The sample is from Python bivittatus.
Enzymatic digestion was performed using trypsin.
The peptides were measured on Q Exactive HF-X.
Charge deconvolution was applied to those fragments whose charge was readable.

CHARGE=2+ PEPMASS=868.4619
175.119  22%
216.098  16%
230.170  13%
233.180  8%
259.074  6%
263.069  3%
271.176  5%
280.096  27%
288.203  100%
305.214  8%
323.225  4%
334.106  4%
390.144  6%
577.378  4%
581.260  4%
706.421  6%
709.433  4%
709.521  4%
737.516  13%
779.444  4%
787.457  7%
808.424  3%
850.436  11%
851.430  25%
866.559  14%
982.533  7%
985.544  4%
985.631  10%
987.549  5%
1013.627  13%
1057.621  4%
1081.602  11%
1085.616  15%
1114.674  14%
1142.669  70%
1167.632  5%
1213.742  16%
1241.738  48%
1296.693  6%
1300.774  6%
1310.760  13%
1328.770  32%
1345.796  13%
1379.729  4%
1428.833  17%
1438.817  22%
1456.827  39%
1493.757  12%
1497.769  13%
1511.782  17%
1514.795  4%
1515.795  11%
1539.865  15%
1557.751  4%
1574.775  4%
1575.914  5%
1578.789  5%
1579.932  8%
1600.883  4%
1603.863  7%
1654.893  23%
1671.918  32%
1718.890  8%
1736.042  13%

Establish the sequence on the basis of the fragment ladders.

The precursor at m/z 868.4619, charge 2+, has a neutral mass of 1734.909 Da.

With a proton (1.007) as the starting point, the b ladder from the N-terminus reads:
b1 737.516: +736.509 = K(+304.21) with the terminal +304.21
b2 866.559: +129.043 = E
b3 1013.627: +147.068 = F
b4 1142.669: +129.042 = E
b5 1241.738: +99.069 = V
b6 1328.770: +87.032 = S
b7 1456.827: +128.057 = Q
b8 1603.863: +147.036 = M(+15.99)
Remaining mass between the last b ion and MH+ - H2O: 114.04 = N

For the matched peptide, (tmtpro)-K(tmtpro)EFEVSQM(ox)N, the calculated mass is 1734.911 Da.

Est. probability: 99%
Assignments:
280.10 y2 +M(ox)N
737.52 b1 +(tmtpro)-K(tmtpro)
866.56 b2 +E
1013.63 b3 +F
1142.67 b4 +E
1241.74 b5 +V
1328.77 b6 +S
1456.83 b7 +Q
1603.86 b8 +M(ox)
216.10 y2-64
263.07 y2-17
390.14 y3-18
1310.76 b6-18
1438.82 b7-18
1539.87 b8-64
709.52 a1
985.63 a3
1114.67 a4
1213.74 a5
1300.77 a6
1428.83 a7
305.21 intact tag